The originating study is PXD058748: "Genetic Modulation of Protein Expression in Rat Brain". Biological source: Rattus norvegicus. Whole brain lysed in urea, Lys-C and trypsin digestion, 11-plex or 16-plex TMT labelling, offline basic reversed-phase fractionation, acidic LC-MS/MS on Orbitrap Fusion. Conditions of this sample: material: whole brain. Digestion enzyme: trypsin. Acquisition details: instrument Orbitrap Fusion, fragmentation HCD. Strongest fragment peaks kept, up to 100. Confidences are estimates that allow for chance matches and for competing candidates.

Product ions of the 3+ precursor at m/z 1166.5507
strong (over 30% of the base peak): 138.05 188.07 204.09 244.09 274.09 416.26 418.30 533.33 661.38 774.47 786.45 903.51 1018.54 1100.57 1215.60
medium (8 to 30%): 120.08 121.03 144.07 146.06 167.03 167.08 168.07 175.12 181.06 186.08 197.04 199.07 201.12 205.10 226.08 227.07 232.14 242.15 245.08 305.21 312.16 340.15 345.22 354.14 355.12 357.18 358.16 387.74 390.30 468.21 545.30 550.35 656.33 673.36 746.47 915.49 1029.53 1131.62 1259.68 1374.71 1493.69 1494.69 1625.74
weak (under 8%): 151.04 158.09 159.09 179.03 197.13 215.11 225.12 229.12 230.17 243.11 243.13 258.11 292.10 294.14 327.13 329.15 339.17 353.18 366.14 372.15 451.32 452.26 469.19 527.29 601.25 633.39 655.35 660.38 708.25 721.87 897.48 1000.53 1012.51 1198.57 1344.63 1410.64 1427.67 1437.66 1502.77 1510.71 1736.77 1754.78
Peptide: [+304.2071]-IDQIEDLQDQLEDM[+15.9949]M[+15.9949]EDANEIQEALGR
Reliability: 99%
Mods: a TMTpro tag on the N-terminus, oxidation on M14 and oxidation on M15; Formula: C137[13C]7H234N36[15N]2O58S2; Calculated monoisotopic mass: 3496.6146 Da; Precursor mass error: +4.5 ppm; Explained intensity: 62%; Bonds covered: 22 of 26; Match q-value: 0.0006; Source protein: Charged multivesicular body protein 5 (Chmp5, Q4QQV8); Measured neutral mass: 3496.630 Da; Order taken from the database: L11-M15
Interpreted peaks: 1018.54 = b6; 661.38 = b3; 533.33 = b2; 774.47 = b4; 1100.57 = y10; 418.30 = b1; 1215.60 = y11; 416.26 = y4; 786.45 = y7; 903.51 = b5; 244.09 = internal-DQ; 1131.62 = b7; 673.36 = y6; 545.30 = y5; 232.14 = y2; 227.07 = internal-ED-H2O; 1029.53 = y9; 357.18 = internal-DQI; 345.22 = y3; 305.21 = cleaved tag; 390.30 = a1; 175.12 = y1; 1374.71 = b9; 915.49 = y8; 746.47 = a4; 245.08 = internal-ED; 340.15 = internal-IED-H2O; 1259.68 = b8; 358.16 = internal-IED; 656.33 = y6-NH3; 201.12 = internal-DL-CO; 242.15 = internal-QI; 329.15 = internal-QEA; 1502.77 = b10; 225.12 = internal-IE-H2O; 243.13 = internal-IE; 655.35 = y6-H2O; 215.11 = y2-NH3; 897.48 = y8-H2O; 1198.57 = y11-NH3; 158.09 = y1-NH3; 633.39 = a3; 372.15 = internal-QDQ; 1427.67 = y13-CH4SO; 527.29 = y5-H2O; 1000.53 = b6-H2O; 258.11 = internal-QE; 1344.63 = y12; 229.12 = internal-DL; 1012.51 = y9-NH3